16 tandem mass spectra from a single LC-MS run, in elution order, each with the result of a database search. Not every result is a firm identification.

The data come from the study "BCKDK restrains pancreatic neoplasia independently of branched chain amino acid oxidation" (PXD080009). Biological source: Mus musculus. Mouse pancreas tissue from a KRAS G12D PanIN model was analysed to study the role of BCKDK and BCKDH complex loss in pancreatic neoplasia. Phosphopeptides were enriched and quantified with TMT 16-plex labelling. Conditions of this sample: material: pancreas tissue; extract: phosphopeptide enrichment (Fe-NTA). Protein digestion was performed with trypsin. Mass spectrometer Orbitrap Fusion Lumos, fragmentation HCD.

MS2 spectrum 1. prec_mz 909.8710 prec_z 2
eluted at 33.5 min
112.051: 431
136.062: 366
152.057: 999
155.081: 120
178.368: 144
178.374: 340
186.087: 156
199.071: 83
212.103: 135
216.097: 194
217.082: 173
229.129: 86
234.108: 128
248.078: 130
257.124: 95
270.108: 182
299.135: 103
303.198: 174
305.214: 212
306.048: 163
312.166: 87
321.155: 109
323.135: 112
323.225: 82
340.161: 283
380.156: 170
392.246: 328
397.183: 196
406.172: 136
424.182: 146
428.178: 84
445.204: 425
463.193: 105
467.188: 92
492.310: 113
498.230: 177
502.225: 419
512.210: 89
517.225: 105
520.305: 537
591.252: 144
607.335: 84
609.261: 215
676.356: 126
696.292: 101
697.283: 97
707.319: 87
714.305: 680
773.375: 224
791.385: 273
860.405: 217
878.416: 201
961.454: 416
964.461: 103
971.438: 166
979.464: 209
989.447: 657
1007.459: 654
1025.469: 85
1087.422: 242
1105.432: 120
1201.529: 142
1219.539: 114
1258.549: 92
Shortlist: {"[TMTpro]-SQSS[Phospho]DSEPDGPGGQS": 0.75, "[TMTpro]-SQSSDS[Phospho]EPDGPGGQS": 0.20}
These differ only in where the modification sits.
Protein: Cytochrome b-245 chaperone 1 (Cybc1, Q3TYS2)
Marked peaks (top candidate): y2 (234.108) | y5 (445.204) | y6 (502.225) | y8 (714.305) | b1 (392.246) | b2 (520.305) | b3 (607.335) | b7 (1105.432) | y2-H2O (216.097) | y2-NH3 (217.082) | y5-NH3 (428.178) | y8-H2O (696.292) | y8-NH3 (697.283) | b4-H3PO4 (676.356) | b5-H3PO4 (791.385) | b6-H3PO4 (878.416) | b7-H3PO4 (1007.459) | b7-H2O (1087.422) | b9-H3PO4 (1219.539) | a2 (492.310) | int(GPG) (212.103) | int(PDG) (270.108) | int(PGGQ) (340.161) | int(PDGPG) (424.182) | intact tag (305.214)

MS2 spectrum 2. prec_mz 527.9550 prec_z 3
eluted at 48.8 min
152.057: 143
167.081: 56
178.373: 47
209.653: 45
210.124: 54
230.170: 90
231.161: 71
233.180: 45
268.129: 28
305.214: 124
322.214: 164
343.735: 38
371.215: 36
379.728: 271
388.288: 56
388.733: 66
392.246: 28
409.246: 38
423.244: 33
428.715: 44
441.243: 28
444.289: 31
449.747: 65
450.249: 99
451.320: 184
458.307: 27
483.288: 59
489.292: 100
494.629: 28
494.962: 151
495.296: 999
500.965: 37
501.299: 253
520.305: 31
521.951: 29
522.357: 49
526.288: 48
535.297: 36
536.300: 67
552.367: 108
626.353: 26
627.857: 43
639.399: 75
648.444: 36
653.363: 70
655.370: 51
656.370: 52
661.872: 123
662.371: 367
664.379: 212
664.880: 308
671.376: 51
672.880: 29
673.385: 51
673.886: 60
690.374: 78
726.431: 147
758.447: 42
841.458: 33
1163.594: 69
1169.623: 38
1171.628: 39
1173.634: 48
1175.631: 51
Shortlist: {"[TMTpro]-RLS[Phospho]DSSTK[TMTpro]": 0.99}
Bonds covered: 6 of 7 | Protein: Rab11 family-interacting protein 1 (Rab11fip1, Q9D620)
Marked peaks: y1 (451.320) | y2 (552.367) | y3 (639.399) | y4 (726.431) | y5 (841.458) | b1 2+ (231.161) | b4 2+ (428.715) | b3-H3PO4 2+ (322.214) | b4-H3PO4 (758.447) | b4-H3PO4 2+ (379.728) | b5-H3PO4 2+ (423.244) | p-H3PO4 3+ (495.296) | p-H2O 3+ (521.951) | intact tag (305.214)

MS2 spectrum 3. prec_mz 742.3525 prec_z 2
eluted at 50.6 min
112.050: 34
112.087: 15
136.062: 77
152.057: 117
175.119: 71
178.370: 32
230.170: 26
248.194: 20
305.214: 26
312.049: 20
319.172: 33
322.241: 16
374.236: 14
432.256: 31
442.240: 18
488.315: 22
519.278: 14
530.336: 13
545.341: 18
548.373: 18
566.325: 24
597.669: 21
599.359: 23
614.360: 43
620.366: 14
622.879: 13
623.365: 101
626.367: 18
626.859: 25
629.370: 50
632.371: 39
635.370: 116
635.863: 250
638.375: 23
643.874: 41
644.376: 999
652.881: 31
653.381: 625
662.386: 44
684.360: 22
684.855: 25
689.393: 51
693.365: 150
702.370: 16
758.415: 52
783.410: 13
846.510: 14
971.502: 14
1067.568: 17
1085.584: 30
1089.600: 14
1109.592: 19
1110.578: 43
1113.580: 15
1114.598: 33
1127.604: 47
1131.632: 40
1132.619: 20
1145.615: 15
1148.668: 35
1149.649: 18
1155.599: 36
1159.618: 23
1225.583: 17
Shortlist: {"[TMTpro]-S[Phospho]RS[Phospho]GSIIGSR": 0.85}
Bonds covered: 6 of 9 | Protein: Serine/arginine-rich splicing factor 7 (Srsf7, Q8BL97)
Marked peaks: y1 (175.119) | y3 (319.172) | y4 (432.256) | y5 (545.341) | y6 (632.371) | y7 (689.393) | y6-H2O (614.360) | y8-H3PO4 (758.415) | b2-H3PO4 (530.336) | p-H3PO4 2+ (693.365) | Imm-R-NH3 (112.087) | intact tag (305.214)

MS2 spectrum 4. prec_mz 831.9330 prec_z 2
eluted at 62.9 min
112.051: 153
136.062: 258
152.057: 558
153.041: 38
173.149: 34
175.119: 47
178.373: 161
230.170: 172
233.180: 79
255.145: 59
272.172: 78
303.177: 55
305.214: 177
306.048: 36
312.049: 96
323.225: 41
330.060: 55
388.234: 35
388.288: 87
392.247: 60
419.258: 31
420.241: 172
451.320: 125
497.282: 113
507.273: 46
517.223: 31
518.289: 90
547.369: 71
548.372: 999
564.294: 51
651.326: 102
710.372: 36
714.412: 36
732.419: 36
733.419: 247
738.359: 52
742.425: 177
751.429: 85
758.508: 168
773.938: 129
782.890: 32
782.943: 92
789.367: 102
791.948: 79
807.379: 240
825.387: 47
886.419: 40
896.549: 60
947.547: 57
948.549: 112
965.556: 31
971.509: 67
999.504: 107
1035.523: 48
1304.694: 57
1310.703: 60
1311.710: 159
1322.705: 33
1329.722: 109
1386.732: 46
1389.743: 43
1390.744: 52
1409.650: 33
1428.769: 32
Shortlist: {"[TMTpro]-DSGSSS[Phospho]PLPK[TMTpro]": 0.98}
Bonds covered: 8 of 9 | Protein: Glucocorticoid-induced transcript 1 protein (Glcci1, Q8K3I9)
Marked peaks: y1 (451.320) | y2 (548.372) | y4 (758.508) | b1 (420.241) | b2 (507.273) | b3 (564.294) | b4 (651.326) | b5 (738.359) | b6-H3PO4 (807.379) | a1 (392.247) | p-H3PO4 2+ (782.943) | intact tag (305.214)

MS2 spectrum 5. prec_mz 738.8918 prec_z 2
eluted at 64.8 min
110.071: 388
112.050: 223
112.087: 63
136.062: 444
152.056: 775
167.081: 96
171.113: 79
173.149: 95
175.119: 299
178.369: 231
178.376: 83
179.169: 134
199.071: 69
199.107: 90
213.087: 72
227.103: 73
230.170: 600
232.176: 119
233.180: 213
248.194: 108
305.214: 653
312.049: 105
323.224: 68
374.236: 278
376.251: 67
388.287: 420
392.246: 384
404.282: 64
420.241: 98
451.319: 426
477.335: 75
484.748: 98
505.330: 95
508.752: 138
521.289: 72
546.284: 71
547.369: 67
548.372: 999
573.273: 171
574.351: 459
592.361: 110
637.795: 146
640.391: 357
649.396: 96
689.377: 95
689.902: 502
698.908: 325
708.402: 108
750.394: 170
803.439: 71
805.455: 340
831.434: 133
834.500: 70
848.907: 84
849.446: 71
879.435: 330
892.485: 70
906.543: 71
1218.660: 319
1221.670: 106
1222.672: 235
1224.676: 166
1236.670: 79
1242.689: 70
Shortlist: {"[TMTpro]-SIS[Phospho]PC[Carbamidomethyl]PK[TMTpro]": 0.99}
Bonds covered: 6 of 6 | Protein: Serine/arginine repetitive matrix protein 2 (Srrm2, Q8BTI8)
Marked peaks: y1 (451.319) | y2 (548.372) | y3 (708.402) | y4 (805.455) | b1 (392.246) | b2 (505.330) | b3-H3PO4 (574.351) | b5-H3PO4 (831.434) | a2 (477.335) | p-H3PO4 2+ (689.902) | intact tag (305.214)

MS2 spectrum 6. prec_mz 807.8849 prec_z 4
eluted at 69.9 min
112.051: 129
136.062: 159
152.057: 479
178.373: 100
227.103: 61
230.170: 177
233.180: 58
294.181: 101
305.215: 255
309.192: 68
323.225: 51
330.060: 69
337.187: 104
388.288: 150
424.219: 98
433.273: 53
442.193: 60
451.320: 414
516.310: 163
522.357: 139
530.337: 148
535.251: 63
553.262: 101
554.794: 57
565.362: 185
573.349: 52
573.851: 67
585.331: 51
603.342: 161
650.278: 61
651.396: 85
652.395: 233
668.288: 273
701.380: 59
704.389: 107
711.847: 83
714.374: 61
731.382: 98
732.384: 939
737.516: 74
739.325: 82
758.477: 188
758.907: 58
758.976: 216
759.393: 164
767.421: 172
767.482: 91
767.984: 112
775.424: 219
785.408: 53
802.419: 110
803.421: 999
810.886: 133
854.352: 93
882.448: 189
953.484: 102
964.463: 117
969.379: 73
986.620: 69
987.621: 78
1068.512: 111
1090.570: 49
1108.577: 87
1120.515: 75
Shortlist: {"[TMTpro]-QENSSNSS[Phospho]PAPETNPPVPSDGTEAK[TMTpro]": 0.60, "[TMTpro]-QENSSNS[Phospho]SPAPETNPPVPSDGTEAK[TMTpro]": 0.20}
These differ only in where the modification sits.
Protein: B-cell CLL/lymphoma 7 protein family member A (Bcl7a, Q9CXE2)
Marked peaks (top candidate): y1 (451.320) | y2 (522.357) | y3 (651.396) | y8 (1108.577) | y8 2+ (554.794) | y11 2+ (701.380) | b1 (433.273) | b6 (964.463) | y8-H2O (1090.570) | b8-H3PO4 (1120.515) | intact tag (305.215)

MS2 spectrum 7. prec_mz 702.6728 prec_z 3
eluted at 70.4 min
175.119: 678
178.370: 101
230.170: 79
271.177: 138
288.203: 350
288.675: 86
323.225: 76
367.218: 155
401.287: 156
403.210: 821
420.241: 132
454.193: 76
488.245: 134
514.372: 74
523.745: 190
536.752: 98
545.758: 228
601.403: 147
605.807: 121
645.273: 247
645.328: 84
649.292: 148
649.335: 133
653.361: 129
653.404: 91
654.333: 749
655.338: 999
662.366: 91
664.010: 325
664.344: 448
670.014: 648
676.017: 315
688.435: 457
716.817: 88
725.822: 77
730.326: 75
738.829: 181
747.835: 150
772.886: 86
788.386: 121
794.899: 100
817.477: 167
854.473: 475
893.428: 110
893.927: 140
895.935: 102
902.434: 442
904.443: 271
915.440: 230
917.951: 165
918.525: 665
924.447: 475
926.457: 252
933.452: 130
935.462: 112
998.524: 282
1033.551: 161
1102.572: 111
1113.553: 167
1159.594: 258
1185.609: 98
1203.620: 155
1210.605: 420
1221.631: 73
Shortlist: {"[TMTpro]-DRGGDTS[Phospho]DTESSIIIR": 0.85, "[TMTpro]-DRGGDT[Phospho]SDTESSIIIR": 0.10}
These differ only in where the modification sits.
Bonds covered: 12 of 15 | Protein: Nuclear autoantigen Sp-100 (Sp100, O35892)
Marked peaks (top candidate): y1 (175.119) | y2 (288.203) | y3 (401.287) | y4 (514.372) | y5 (601.403) | y6 (688.435) | y7 (817.477) | y8 (918.525) | y9 (1033.551) | b1 (420.241) | b2 2+ (288.675) | b5 2+ (403.210) | b9 2+ (645.273) | y2-NH3 (271.177) | y10-H3PO4 (1102.572) | y11-H3PO4 (1203.620) | y15-H3PO4 2+ (794.899) | b5-NH3 (788.386) | b7-H3PO4 2+ (488.245) | b8-H3PO4 2+ (545.758) | b12-H3PO4 2+ (747.835) | p-H3PO4 3+ (670.014)

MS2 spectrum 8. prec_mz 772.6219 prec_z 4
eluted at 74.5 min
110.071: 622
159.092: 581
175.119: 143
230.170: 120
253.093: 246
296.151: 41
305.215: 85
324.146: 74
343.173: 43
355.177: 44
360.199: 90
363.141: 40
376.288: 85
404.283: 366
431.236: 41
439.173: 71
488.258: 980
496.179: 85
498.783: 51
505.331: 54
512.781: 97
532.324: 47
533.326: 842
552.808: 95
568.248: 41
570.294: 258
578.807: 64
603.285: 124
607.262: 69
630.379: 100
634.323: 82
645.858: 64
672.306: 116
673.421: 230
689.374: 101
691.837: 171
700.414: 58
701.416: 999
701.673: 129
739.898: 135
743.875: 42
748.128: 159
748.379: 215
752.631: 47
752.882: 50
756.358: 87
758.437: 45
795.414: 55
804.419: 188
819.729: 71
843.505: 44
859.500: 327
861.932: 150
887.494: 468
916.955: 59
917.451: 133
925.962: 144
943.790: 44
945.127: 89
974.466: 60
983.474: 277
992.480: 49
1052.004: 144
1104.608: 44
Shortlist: {"[TMTpro]-VEPAWHDQDETSSVK[TMTpro]S[Phospho]DGAGGAR": 0.99}
Bonds covered: 15 of 22 | Protein: La-related protein 1 (Larp1, Q6ZQ58)
Marked peaks: y1 (175.119) | y4 (360.199) | y5 (431.236) | y6 (488.258) | y7 (603.285) | b1 (404.283) | b2 (533.326) | b3 (630.379) | b4 (701.416) | b5 (887.494) | b6 2+ (512.781) | b7 2+ (570.294) | b8 2+ (634.323) | b9 2+ (691.837) | b10 2+ (756.358) | y4-NH3 (343.173) | y8-H3PO4 (672.306) | y9-H3PO4 (1104.608) | y9-H3PO4 2+ (552.808) | y11-H3PO4 2+ (645.858) | y12-H3PO4 2+ (689.374) | y13-H3PO4 2+ (739.898) | y14-H3PO4 2+ (804.419) | y15-H3PO4 2+ (861.932) | y16-H3PO4 2+ (925.962) | y17-H3PO4 2+ (983.474) | y18-H3PO4 2+ (1052.004) | a1 (376.288) | a2 (505.331) | a4 (673.421) | a5 (859.500) | p-H3PO4 4+ (748.128) | int(HD) (253.093) | int(WH-CO) (296.151) | int(WH) (324.146) | int(PAW) (355.177) | int(WHD) (439.173) | int(HDQD) (496.179) | int(PAWHD) (607.262) | Imm-H (110.071) | Imm-W (159.092) | intact tag (305.215) | p-H3PO4 4+ isotope (748.379)

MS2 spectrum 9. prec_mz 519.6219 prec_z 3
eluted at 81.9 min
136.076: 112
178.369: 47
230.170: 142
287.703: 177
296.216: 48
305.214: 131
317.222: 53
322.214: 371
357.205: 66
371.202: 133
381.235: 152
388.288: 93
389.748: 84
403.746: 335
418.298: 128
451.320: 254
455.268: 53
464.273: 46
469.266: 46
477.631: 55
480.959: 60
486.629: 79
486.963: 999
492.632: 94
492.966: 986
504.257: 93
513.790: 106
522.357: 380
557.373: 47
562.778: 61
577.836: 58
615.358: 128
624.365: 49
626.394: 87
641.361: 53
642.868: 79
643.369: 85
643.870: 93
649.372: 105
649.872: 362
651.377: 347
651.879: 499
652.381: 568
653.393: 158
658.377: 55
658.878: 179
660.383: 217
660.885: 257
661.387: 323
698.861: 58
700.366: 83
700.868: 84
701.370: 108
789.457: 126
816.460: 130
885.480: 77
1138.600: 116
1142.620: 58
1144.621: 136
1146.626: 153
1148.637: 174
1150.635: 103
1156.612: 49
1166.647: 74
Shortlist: {"[TMTpro]-IRS[Phospho]YMAK[TMTpro]": 0.99}
Bonds covered: 6 of 6
Marked peaks: y1 (451.320) | y2 (522.357) | y3 (653.393) | y4 (816.460) | b1 (418.298) | b2 2+ (287.703) | b3 2+ (371.202) | y5-H3PO4 (885.480) | b2-NH3 (557.373) | b3-H3PO4 2+ (322.214) | b4-H3PO4 2+ (403.746) | b5-H3PO4 2+ (469.266) | p-H3PO4 3+ (486.963) | Imm-Y (136.076) | intact tag (305.214)

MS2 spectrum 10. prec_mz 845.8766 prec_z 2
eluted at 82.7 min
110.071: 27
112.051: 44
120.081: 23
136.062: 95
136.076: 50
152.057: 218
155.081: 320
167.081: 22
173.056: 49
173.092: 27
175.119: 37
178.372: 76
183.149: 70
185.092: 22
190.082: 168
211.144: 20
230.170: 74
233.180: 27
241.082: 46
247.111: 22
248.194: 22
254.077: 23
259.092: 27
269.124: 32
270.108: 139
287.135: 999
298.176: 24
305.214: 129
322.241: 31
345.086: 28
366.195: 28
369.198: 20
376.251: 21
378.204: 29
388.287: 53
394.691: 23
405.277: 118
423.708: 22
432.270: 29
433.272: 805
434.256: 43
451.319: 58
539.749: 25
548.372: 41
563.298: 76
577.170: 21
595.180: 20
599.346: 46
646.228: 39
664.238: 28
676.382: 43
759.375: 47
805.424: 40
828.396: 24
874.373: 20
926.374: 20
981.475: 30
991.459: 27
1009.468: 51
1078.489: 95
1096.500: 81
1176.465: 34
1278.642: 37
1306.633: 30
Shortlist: {"[TMTpro]-QPS[Phospho]C[Carbamidomethyl]SYSPLPGN": 0.90, "[TMTpro]-QPSC[Carbamidomethyl]S[Phospho]YSPLPGN": 0.05}
These differ only in where the modification sits.
Bonds covered: 3 of 11 | Protein: Eukaryotic translation initiation factor 2-alpha kinase 3 (Eif2ak3, Q9Z2B5)
Marked peaks (top candidate): y2 (190.082) | y3 (287.135) | b1 (433.272) | y2-NH3 (173.056) | y3-H2O (269.124) | y3-NH3 (270.108) | b3-H3PO4 (599.346) | b4-H3PO4 (759.375) | b5-H2O (926.374) | b6-H3PO4 (1009.468) | b7-H3PO4 (1096.500) | b7-H2O (1176.465) | b9-H3PO4 (1306.633) | a1 (405.277) | int(PG) (155.081) | int(SP-H2O) (167.081) | int(PL-CO) (183.149) | int(SP) (185.092) | int(PL) (211.144) | int(SPL) (298.176) | Imm-Y (136.076) | intact tag (305.214)

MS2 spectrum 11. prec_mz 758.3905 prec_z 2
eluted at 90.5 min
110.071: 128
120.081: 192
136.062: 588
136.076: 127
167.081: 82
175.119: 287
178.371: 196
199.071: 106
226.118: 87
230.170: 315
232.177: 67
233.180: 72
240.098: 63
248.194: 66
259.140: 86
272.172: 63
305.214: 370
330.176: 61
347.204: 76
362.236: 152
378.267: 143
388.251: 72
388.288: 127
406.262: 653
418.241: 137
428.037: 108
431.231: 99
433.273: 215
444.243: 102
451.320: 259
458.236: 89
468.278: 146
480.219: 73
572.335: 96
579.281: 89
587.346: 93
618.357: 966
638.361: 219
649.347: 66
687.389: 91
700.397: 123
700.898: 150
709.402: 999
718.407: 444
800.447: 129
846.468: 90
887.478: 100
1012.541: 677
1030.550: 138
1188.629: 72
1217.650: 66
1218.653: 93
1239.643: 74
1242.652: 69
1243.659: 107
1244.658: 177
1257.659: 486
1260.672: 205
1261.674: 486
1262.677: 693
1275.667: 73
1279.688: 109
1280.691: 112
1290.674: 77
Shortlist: {"[TMTpro]-TPS[Phospho]LDSIAATR": 0.95}
Bonds covered: 6 of 10 | Protein: Angiomotin-like protein 2 (Amotl2, Q8K371)
Marked peaks: y1 (175.119) | y3 (347.204) | y4 (418.241) | y6 (618.357) | y8 (846.468) | b1 (406.262) | y2-NH3 (259.140) | y3-NH3 (330.176) | y10-H3PO4 (1012.541) | b3-H3PO4 (572.335) | b5-H3PO4 (800.447) | b6-H3PO4 (887.478) | a1 (378.267) | p-H3PO4 2+ (709.402) | intact tag (305.214)

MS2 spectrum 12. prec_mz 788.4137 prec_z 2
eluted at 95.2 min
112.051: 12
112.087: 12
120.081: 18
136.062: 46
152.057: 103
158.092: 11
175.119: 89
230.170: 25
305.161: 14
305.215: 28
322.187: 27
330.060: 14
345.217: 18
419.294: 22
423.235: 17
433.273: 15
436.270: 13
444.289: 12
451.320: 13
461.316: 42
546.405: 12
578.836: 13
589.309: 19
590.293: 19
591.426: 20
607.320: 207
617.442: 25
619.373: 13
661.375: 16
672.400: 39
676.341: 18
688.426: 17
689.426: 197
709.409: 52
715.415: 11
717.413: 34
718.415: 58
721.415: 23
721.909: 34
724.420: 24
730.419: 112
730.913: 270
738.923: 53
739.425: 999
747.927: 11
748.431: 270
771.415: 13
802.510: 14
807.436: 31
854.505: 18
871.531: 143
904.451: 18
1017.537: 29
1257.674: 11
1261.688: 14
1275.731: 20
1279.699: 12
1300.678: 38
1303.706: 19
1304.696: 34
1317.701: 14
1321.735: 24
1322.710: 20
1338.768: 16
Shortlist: {"[TMTpro]-RIDIS[Phospho]PSTFR": 0.99}
Bonds covered: 7 of 9 | Protein: Thyroid hormone receptor-associated protein 3 (Thrap3, Q569Z6)
Marked peaks: y1 (175.119) | y2 (322.187) | y3 (423.235) | y5 (607.320) | b1 (461.316) | b3 (689.426) | b4 (802.510) | y1-NH3 (158.092) | y2-NH3 (305.161) | y5-H2O (589.309) | y5-NH3 (590.293) | y6-H3PO4 (676.341) | y8-H3PO4 (904.451) | y9-H3PO4 (1017.537) | b3-NH3 (672.400) | b5-H3PO4 (871.531) | b5-H3PO4 2+ (436.270) | b8-H3PO4 2+ (578.836) | a2 (546.405) | p-H3PO4 2+ (739.425) | Imm-R-NH3 (112.087) | Imm-F (120.081) | intact tag (305.215)

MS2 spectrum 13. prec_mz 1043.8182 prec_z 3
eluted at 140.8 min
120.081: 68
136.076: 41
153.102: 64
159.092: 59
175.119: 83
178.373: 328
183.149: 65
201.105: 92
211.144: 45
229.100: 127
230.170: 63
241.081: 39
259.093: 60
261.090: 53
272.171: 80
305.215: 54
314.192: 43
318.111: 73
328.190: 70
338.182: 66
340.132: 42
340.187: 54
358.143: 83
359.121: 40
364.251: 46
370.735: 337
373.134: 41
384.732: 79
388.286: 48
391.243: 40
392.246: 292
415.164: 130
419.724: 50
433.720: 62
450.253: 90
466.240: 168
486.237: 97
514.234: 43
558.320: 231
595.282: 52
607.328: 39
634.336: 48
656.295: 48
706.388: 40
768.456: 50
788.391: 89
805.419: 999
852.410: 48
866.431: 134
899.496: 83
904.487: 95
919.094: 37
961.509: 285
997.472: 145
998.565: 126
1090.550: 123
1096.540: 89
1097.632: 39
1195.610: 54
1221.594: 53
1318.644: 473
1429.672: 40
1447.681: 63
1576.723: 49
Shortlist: {"[TMTpro]-SPS[Phospho]PLMVVDNEEEPMEGVPLEQYR": 0.98}
Bonds covered: 18 of 23 | Protein: INO80 complex subunit B (Ino80b, Q99PT3)
Marked peaks: y1 (175.119) | y2 (338.182) | y3 (466.240) | y4 (595.282) | y6 (805.419) | y7 (904.487) | y8 (961.509) | y9 (1090.550) | y10 (1221.594) | y11 (1318.644) | y12 (1447.681) | y13 (1576.723) | b1 (392.246) | b3 (656.295) | b5 (866.431) | b6 (997.472) | b7 (1096.540) | b8 (1195.610) | y6-NH3 (788.391) | y12-H2O (1429.672) | b3-H3PO4 (558.320) | b5-H3PO4 (768.456) | b6-H3PO4 (899.496) | b7-H3PO4 (998.565) | b8-H3PO4 (1097.632) | a1 (364.251) | int(PL-CO) (183.149) | int(PM-CO) (201.105) | int(PL) (211.144) | int(PM) (229.100) | int(EE-H2O) (241.081) | int(EE) (259.093) | int(ME) (261.090) | int(MEG) (318.111) | int(EPM-H2O) (340.132) | int(PLE) (340.187) | int(EPM) (358.143) | int(DNE) (359.121) | int(NEE) (373.134) | int(PMEG) (415.164) | int(PMEGV) (514.234) | Imm-Y (136.076) | intact tag (305.215)

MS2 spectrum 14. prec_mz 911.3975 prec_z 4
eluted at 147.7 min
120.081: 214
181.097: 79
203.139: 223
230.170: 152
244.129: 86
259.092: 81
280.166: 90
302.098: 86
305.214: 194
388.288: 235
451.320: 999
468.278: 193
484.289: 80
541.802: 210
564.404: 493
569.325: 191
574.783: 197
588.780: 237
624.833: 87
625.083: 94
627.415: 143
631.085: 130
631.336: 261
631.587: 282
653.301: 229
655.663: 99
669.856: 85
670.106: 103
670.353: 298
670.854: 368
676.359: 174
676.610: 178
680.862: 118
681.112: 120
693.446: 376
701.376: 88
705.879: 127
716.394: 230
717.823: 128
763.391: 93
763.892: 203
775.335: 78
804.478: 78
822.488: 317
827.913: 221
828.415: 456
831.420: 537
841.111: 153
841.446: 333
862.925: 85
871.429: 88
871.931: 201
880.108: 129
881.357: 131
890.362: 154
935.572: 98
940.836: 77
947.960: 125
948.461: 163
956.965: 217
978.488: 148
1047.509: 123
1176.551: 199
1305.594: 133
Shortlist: {"[TMTpro]-YTFDFS[Phospho]EEEDDDAAAADDSNDLEELK[TMTpro]": 0.99}
Bonds covered: 10 of 25 | Protein: DNA topoisomerase 2-beta (Top2b, Q64511)
Marked peaks: y1 (451.320) | y2 (564.404) | y3 (693.446) | y4 (822.488) | y5 (935.572) | b1 (468.278) | b2 (569.325) | b3 (716.394) | b4 (831.420) | b5 (978.488) | y4-H2O (804.478) | b6-H3PO4 (1047.509) | b7-H3PO4 (1176.551) | b8-H3PO4 (1305.594) | int(DDA) (302.098) | Imm-F (120.081) | intact tag (305.214)

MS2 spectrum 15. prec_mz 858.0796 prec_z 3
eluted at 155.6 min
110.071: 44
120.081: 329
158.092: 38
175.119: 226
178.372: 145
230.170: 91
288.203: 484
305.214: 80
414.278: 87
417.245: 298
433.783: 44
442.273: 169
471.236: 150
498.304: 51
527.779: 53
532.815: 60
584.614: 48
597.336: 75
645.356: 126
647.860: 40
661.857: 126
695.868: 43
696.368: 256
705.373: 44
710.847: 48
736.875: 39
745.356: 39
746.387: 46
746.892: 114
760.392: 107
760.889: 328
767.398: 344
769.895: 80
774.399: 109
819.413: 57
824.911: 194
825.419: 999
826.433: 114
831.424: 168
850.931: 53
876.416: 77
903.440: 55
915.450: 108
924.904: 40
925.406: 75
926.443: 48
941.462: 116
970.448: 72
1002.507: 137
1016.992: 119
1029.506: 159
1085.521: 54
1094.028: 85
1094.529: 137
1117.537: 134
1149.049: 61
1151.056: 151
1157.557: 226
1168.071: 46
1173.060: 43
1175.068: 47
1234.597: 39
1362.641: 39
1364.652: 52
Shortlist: {"[TMTpro]-HLS[Phospho]SDDLFRDVEELDEIR": 0.60, "[TMTpro]-HLSS[Phospho]DDLFRDVEELDEIR": 0.40}
These differ only in where the modification sits.
Protein: Transcription elongation factor A protein-like 9 (Tceal9, Q9DD24)
Marked peaks (top candidate): y1 (175.119) | y2 (288.203) | y3 (417.245) | y5 (645.356) | y6 (774.399) | y7 (903.440) | y8 (1002.507) | y9 (1117.537) | y12 2+ (767.398) | y13 2+ (824.911) | b1 (442.273) | y1-NH3 (158.092) | y17-H3PO4 2+ (1016.992) | b5-H3PO4 (826.433) | b6-H3PO4 (941.462) | b6-H3PO4 2+ (471.236) | b7-H3PO4 2+ (527.779) | b10-H3PO4 2+ (736.875) | b12-H3PO4 2+ (850.931) | b13-H3PO4 2+ (915.450) | b15-H3PO4 2+ (1029.506) | b16-H3PO4 2+ (1094.028) | a1 (414.278) | p-H3PO4 3+ (825.419) | Imm-H (110.071) | Imm-F (120.081) | intact tag (305.214) | b16-H3PO4 2+ isotope (1094.529)

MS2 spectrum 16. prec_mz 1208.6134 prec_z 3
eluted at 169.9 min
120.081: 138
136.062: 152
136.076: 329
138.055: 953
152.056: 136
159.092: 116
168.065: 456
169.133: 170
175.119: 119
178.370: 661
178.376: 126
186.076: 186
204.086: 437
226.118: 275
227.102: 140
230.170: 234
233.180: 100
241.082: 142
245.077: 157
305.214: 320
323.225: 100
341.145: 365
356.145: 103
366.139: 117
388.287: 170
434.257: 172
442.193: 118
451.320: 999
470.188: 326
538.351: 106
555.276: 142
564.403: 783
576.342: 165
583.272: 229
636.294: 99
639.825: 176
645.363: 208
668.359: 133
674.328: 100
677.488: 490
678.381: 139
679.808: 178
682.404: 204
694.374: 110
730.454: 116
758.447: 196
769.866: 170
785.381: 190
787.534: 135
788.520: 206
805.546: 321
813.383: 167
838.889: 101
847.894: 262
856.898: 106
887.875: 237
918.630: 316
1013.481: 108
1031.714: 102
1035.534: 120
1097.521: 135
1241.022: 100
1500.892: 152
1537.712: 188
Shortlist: {"[TMTpro]-RDSIC[Carbamidomethyl]SSVS[Phospho]MESSLAEPQDELLQILK[TMTpro]": 0.45, "[TMTpro]-RDS[Phospho]IC[Carbamidomethyl]SSVSMESSLAEPQDELLQILK[TMTpro]": 0.20, "[TMTpro]-RDSIC[Carbamidomethyl]SS[Phospho]VSMESSLAEPQDELLQILK[TMTpro]": 0.10, "[TMTpro]-RDSIC[Carbamidomethyl]S[Phospho]SVSMESSLAEPQDELLQILK[TMTpro]": 0.10}
These differ only in where the modification sits.
Protein: Golgin subfamily A member 3 (Golga3, P55937)
Marked peaks (top candidate): y1 (451.320) | y2 (564.403) | y3 (677.488) | y4 (805.546) | y5 (918.630) | y6 (1031.714) | y10 (1500.892) | b2 (576.342) | y4-H2O (787.534) | y4-NH3 (788.520) | b3-H2O (645.363) | b4-H2O (758.447) | b9-H3PO4 2+ (639.825) | b9-H2O 2+ (679.808) | b11-H3PO4 2+ (769.866) | b12-H3PO4 2+ (813.383) | b13-H3PO4 2+ (856.898) | b16-H3PO4 2+ (1013.481) | int(PQD) (341.145) | int(EPQD) (470.188) | int(PQDEL) (583.272) | intact tag (305.214)